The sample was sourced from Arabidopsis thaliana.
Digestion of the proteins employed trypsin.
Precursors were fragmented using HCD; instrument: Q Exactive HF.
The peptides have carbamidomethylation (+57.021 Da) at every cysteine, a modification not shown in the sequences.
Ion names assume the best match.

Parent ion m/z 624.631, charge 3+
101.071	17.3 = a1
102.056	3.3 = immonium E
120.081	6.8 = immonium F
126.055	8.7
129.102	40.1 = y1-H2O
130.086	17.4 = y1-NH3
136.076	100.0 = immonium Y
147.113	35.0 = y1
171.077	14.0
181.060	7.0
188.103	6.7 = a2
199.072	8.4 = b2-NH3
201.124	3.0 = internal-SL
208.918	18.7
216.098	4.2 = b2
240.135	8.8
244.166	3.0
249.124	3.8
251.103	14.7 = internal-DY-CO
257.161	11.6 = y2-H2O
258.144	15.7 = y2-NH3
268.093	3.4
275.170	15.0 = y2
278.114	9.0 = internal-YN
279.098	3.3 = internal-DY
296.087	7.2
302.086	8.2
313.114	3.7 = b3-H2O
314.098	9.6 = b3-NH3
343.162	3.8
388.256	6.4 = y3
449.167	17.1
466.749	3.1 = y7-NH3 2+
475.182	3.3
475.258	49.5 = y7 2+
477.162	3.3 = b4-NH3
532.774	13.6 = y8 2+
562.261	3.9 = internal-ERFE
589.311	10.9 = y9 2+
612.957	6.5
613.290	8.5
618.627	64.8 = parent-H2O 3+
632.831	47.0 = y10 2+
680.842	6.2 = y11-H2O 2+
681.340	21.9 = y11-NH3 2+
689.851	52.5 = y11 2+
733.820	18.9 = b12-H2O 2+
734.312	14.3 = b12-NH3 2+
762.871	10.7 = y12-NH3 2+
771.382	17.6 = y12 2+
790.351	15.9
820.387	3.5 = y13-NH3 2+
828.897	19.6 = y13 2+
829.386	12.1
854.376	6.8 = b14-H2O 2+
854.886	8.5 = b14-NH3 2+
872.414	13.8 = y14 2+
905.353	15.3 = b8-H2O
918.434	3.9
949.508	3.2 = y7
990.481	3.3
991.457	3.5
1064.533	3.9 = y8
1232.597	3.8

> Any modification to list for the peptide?
No, there is none to report.

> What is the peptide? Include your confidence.
QSDYNSLDERFEIQK
Est. probability: 99%
Other candidates: none in contention